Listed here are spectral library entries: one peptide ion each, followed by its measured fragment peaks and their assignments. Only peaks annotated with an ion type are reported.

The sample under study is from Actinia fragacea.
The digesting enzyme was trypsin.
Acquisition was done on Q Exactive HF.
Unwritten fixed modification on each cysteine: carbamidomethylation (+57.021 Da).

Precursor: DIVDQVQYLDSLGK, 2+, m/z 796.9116
101.0710 9 imm. Q
129.1019 5 y1-H2O
136.0753 24 imm. Y
147.1126 6 y1
171.1123 5 LG internal
201.1228 100 a2
204.1336 17 y2
215.1014 6 VD internal
228.1338 8 QV internal
229.1176 88 b2
244.0921 18 DQ internal
317.2178 7 y3
328.1848 14 b3
343.1599 28 VDQ internal
404.2489 19 y4
425.2021 5 b4-H2O
442.2278 5 VDQV internal
443.2140 13 b4
519.2755 21 y5
571.2701 9 b5
632.3582 18 y6
670.3367 7 b6
905.4740 8 y8-H2O
906.4531 17 y8-NH3
923.4797 34 y8
1022.5521 41 y9
1133.5756 14 y10-NH3
1150.6003 12 y10
1248.6147 6 y11-NH3
1265.6324 40 y11
1364.7028 10 y12
Reliability: 0.99

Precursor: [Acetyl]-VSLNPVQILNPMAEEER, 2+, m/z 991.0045
169.1327 13 PV-CO internal
175.1184 7 y1
197.1278 6 PV internal
201.1226 16 a2
211.1071 6 b2-H2O
228.1334 7 LN internal
229.1178 32 b2
304.1606 9 y2
311.1700 9 NPV internal
315.1642 36 SLN internal
324.1908 23 b3-H2O
325.1863 33 LNP internal
342.2009 25 b3
438.2705 17 PVQI internal
439.2274 14 NPVQ internal
456.2430 21 b4
551.3502 8 PVQIL internal
553.2980 7 b5
562.2471 6 y4
635.3370 11 b6-NH3
665.3950 11 PVQILN internal
763.3873 12 y13^2+
861.3745 100 y7
893.5070 10 b8
975.4178 74 y8
1088.5020 75 y9
1201.5868 51 y10
1312.6073 11 y11-NH3
1329.6438 56 y11
1525.7649 88 y13
1639.7994 18 y14
Reliability: 0.99

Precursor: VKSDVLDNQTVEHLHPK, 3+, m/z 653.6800
101.0710 2 imm. Q
110.0713 7 imm. H
129.1018 100 y1-H2O
130.0858 3 y1-NH3
147.1122 6 y1
173.1279 5 TV-CO internal
201.1227 6 TV internal
203.0653 2 SD internal
216.1330 3 KS internal
226.1539 6 y2-H2O
228.1697 10 b2
229.1175 2 LD internal
230.0769 1 DN internal
235.1178 3 HP internal
243.1078 2 NQ internal
244.1644 42 y2
251.1499 2 HL internal
302.1331 11 SDV internal
315.2014 3 b3
316.1860 2 y5^2+
343.1592 2 LDN internal
370.1957 2 b7-H2O^2+
371.7021 1 y6-H2O^2+
381.2222 7 y3
415.2170 3 SDVL internal
430.2267 3 b4
494.3043 3 y4
517.2487 3 EHLH internal
529.2934 2 b5
536.2824 2 y9-NH3^2+
541.7776 2 b10-H2O^2+
601.8152 4 y10^2+
620.6558 8 y16^3+
631.3638 6 y5
648.0086 3 parent-NH3^3+
650.8168 2 y11-NH3^2+
659.3277 5 y11^2+
715.8683 8 y12^2+
757.4003 3 b7
760.4056 9 y6
765.3999 4 y13^2+
857.4311 4 y15-H2O^2+
857.9211 7 y15-NH3^2+
859.4709 8 y7
866.4320 17 y15^2+
930.4796 2 y16^2+
960.5219 10 y8
999.5009 2 b9
1071.5604 2 y9-NH3
1088.5714 3 y9
1202.6227 3 y10
1317.6442 6 y11
1430.7196 2 y12
Reliability: 0.99

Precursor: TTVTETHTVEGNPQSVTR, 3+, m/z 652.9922
101.0710 9 imm. Q
110.0713 24 imm. H
173.1279 20 TV-CO internal
175.1072 71 a2
175.1179 17 y1
185.0917 43 b2-H2O
201.1228 18 TV internal
203.1020 63 b2
226.1179 14 PQ internal
239.1130 16 TH internal
276.1656 12 y2
284.1598 25 b3-H2O
335.6790 15 y6-NH3^2+
344.1917 63 y6^2+
412.2192 8 PQSV internal
462.2658 54 y4
469.2028 11 TETH internal
590.3253 31 y5
662.8287 15 y12^2+
687.3762 100 y6
704.3469 9 y13-H2O^2+
713.3525 11 y13^2+
768.8695 9 y14-H2O^2+
801.4167 8 y7
819.3917 12 y15-H2O^2+
819.8908 22 y15-NH3^2+
828.3977 28 y15^2+
828.9016 40 y15^2+ isotope
858.4373 34 y8
868.9257 17 y16-H2O^2+
869.4283 37 y16-NH3^2+
871.4057 11 b8
877.9320 45 y16^2+
970.4518 11 y9-NH3
987.4821 46 y9
1086.5461 33 y10
1170.5787 12 y11-NH3
1187.5974 46 y11
1270.5787 10 b12
Reliability: 0.99

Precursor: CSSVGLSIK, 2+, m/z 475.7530
129.1017 100 y1-H2O
130.0856 40 y1-NH3
133.0425 81 a1
147.1121 93 y1
220.0742 61 a2
230.0580 11 b2-H2O
248.0692 31 b2
258.1432 17 GLS internal
260.1956 23 y2
317.0898 29 b3-H2O
335.1002 12 b3
347.2261 40 y3
460.3098 11 y4
466.7450 16 parent-H2O^2+
517.3316 83 y5
616.3993 41 y6
703.4319 82 y7
790.4622 46 y8
Reliability: 0.99

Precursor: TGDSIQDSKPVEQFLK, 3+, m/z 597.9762
101.0709 7 imm. Q
120.0806 100 imm. F
129.1019 34 y1-H2O
130.0860 9 y1-NH3
131.0812 12 a2
147.1123 18 y1
159.0763 16 b2
242.0766 3 GDS-H2O internal
260.0869 4 GDS internal
260.1962 9 y2
274.1021 9 b3
361.1339 4 b4
407.2648 5 y3
430.7441 7 y7^2+
454.2244 3 PVEQ internal
456.2092 4 b5-H2O
651.3384 9 y11-NH3^2+
659.8484 9 y11^2+
664.3581 5 y5
714.3765 4 PVEQFL internal
759.9017 4 y13^2+
760.4097 7 y13^2+ isotope
845.9271 9 y15^2+
860.4857 29 y7
1075.6105 6 y9
1190.6313 3 y10
Reliability: 0.99